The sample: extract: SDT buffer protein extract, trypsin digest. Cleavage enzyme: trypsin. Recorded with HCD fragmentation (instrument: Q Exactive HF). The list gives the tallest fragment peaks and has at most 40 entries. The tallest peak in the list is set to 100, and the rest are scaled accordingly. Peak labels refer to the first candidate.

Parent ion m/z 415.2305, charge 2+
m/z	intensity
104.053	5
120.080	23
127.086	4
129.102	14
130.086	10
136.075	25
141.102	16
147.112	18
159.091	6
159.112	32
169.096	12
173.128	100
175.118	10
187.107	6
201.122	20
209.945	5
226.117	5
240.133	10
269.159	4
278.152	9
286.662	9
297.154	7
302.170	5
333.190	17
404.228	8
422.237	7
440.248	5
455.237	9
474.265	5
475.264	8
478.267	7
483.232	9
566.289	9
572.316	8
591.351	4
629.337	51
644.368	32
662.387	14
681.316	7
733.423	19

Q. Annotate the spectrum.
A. a2 at 173.13, y6 at 629.34, b2 at 201.12, y1 at 147.11, y2 at 333.19, internal PA-CO at 141.10, y1-H2O at 129.10, internal PA at 169.10, b3-H2O at 240.13, y1-NH3 at 130.09, y5++ at 286.66, y5-NH3++ at 278.15, y3 at 404.23, y4 at 475.26, y5 at 572.32, internal GPAA at 297.15, immonium W at 159.09, internal GPA at 226.12

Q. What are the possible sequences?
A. SLGPAAWK
How sure: confident

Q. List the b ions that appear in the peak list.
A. b2.

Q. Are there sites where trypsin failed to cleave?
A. Count: 0.